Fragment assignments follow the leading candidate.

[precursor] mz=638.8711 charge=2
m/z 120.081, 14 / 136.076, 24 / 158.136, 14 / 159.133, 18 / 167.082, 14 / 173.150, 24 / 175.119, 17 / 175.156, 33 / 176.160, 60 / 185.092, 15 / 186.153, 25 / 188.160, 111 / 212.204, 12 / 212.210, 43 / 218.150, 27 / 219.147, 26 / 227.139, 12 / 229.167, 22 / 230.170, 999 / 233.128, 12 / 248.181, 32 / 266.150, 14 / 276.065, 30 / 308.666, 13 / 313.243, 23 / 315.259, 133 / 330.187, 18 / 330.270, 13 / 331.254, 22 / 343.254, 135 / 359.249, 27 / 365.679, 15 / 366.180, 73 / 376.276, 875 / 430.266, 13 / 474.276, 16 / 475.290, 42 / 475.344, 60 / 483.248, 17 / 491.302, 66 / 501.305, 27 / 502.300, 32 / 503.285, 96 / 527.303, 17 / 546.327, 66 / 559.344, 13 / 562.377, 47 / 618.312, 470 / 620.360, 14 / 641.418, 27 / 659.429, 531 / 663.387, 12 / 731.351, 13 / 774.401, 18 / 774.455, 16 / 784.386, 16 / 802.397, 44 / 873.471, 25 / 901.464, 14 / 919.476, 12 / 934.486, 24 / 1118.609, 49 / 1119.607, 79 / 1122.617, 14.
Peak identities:
| m/z | ion |
|---|---|
| 167.082 | internal PS-H2O |
| 185.092 | internal PS |
| 230.170 | tag ion |
| 276.065 | internal C[+57.0215]D |
| 315.259 | a1 |
| 343.254 | b1 |
| 359.249 | y1-NH3 |
| 376.276 | y1 |
| 475.290 | a2 |
| 475.344 | y2 |
| 503.285 | b2 |
| 562.377 | y3 |
| 618.312 | b3 |
| 641.418 | y4-H2O |
| 659.429 | y4 |
| 774.401 | a5 |
| 774.455 | y5 |
| 784.386 | b5-H2O |
| 802.397 | b5 |
| 873.471 | a6 |
| 901.464 | b6 |
| 934.486 | y6 |
Proposed peptide: [+229.1629]-LC[+57.0215]DPSVK[+229.1629] (almost certain, 98%)
Explained intensity: 76% | Cleavages seen: 6 of 6 | Order not fixed by the main ion series: none

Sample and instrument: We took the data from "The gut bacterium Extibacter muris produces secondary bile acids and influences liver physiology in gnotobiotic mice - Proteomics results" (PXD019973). Sample organism: Mus musculus. Sample conditions: material: liver. For digestion, trypsin was used. Acquired on Q Exactive HF.